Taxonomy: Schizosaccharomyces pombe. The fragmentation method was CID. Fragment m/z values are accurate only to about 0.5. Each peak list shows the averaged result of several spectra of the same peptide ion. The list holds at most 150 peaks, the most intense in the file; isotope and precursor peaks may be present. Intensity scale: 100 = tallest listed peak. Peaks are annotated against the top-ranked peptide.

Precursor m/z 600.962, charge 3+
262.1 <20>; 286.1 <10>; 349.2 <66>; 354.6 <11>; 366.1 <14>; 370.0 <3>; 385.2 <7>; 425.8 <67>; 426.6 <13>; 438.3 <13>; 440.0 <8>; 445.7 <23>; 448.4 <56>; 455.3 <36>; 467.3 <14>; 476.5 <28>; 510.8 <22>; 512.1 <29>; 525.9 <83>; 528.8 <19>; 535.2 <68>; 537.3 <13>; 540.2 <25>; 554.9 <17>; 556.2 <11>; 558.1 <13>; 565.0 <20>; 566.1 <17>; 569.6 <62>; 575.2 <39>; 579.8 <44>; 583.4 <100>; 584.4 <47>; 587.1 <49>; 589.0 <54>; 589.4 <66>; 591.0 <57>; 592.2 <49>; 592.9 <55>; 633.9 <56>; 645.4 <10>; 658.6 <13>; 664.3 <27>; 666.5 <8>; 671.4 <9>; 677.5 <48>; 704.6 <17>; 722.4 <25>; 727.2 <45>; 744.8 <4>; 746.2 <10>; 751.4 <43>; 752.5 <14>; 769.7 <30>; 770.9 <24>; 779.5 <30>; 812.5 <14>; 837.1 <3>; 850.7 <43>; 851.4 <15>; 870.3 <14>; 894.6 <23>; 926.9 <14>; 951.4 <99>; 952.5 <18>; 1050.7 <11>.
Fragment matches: y2+ (262.1) | y3+ (349.2) | y4+ (448.4) | y5+ (535.2) | y6+ (664.3) | y7+ (779.5) | y8+ (894.6) | y9+ (951.4) | y9++ (476.5) | y10+ (1050.7) | y10++ (525.9) | y13++ (645.4) | y16++ (744.8) | y18++ (837.1) | b7+ (583.4) | b9+ (751.4) | b10+ (850.7) | b10++ (425.8) | b13++ (569.6) | b14++ (633.9) | b15++ (677.5) | b16++ (727.2) | b12++ or b6+ (512.1) | b7+ iso1 (584.4) | b9+ iso1 (752.5) | y9+ iso1 (952.5)
ID: KPSAGAAPAVGDDESVSSR
Assignment confidence: near certain, 99%
PTMs: none | Theoretical neutral mass: 1799.8650 Da | Explained intensity: 54% | Protein: ATP-dependent RNA helicase ded1 (ded1, O13370) | Protein positions: 38-56